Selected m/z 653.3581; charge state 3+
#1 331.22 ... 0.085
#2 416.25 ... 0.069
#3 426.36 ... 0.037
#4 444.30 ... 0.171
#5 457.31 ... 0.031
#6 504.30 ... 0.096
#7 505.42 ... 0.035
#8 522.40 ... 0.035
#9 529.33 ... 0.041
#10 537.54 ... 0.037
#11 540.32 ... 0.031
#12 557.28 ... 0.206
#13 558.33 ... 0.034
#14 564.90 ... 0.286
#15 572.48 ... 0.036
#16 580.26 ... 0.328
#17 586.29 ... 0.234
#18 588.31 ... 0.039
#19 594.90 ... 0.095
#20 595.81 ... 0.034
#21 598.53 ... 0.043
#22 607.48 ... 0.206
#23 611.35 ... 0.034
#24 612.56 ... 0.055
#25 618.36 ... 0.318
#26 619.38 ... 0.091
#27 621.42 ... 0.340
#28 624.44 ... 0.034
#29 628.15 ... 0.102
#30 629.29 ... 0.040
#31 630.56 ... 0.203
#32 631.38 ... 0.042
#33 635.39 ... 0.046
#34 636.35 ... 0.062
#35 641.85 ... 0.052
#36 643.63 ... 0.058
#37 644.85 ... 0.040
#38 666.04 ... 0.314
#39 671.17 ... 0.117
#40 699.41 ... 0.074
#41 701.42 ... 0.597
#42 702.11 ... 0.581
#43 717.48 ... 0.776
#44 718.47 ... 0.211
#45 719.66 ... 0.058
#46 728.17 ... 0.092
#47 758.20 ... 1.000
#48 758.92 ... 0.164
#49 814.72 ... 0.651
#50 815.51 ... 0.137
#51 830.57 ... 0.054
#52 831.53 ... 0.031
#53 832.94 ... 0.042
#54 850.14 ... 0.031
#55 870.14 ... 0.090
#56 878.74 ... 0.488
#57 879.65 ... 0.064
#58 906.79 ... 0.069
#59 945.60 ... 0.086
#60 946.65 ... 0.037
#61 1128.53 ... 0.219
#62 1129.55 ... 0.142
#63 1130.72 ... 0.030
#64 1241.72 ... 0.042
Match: SDQLIAAADKDIVNPLFK
Est. probability: 0.99
Backbone bonds with an ion: 13 of 17; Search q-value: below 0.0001; Residues whose order the peaks leave open: S1-D2, D9-K10, P15-L16, F17-K18
Assignments: [(331.22, "b(3)+"), (444.30, "b(4)+ or y(12)+++"), (504.30, "y(4)+"), (505.42, "y(4)+ isotope"), (540.32, "b(5)-NH3+"), (557.28, "b(5)+"), (558.33, "b(5)+ isotope"), (564.90, "b(11)++"), (594.90, "y(10)++"), (611.35, "b(6)-NH3+"), (618.36, "y(5)+"), (619.38, "y(5)+ isotope"), (621.42, "b(12)++"), (630.56, "y(11)++"), (666.04, "y(12)++"), (671.17, "b(13)++"), (701.42, "y(13)++"), (717.48, "y(6)+"), (718.47, "y(6)+ isotope"), (728.17, "b(14)++"), (758.20, "y(14)++"), (814.72, "y(15)++"), (830.57, "y(7)+"), (831.53, "y(7)+ isotope"), (832.94, "b(16)++"), (878.74, "y(16)++"), (945.60, "y(8)+"), (946.65, "y(8)+ isotope"), (1128.53, "b(11)+"), (1129.55, "b(11)+ isotope")]

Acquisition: Species in the dataset: Bathymodiolus thermophilus and Bathymodiolus azoricus. Conditions of this sample: material: gill tissue. Protease used: trypsin. MS2 resolution: low (0.5 m/z tolerance).